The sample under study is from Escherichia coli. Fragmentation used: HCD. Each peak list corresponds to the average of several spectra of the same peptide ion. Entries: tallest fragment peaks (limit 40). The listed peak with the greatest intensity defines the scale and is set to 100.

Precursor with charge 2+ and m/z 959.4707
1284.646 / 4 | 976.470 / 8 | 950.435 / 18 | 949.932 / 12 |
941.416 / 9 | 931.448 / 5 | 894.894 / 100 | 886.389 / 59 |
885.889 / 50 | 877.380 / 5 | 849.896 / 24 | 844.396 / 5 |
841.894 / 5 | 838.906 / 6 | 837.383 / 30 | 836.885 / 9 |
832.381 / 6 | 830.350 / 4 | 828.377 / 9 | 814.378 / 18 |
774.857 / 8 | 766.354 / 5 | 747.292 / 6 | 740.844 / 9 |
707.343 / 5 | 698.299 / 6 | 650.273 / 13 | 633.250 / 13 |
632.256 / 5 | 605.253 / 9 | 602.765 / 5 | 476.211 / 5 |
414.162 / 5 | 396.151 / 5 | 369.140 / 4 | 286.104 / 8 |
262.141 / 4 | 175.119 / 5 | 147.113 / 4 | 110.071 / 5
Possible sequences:
1. (+27.99)-QEQLENLVNHYLFDK - 0.90
Chemical formula: C86H128N22O28
Source protein: Xylose isomerase (xylA, P00944)
Position in protein: 426-440
Organism: Escherichia coli
Stretches of unproven order: Q1-E2, L4-F13
Assigned peaks:
mz,ion
110.07,imm(H)
147.11,y(1)
262.14,y(2)
286.10,b(2)
396.15,b(3)-H2O
414.16,b(3)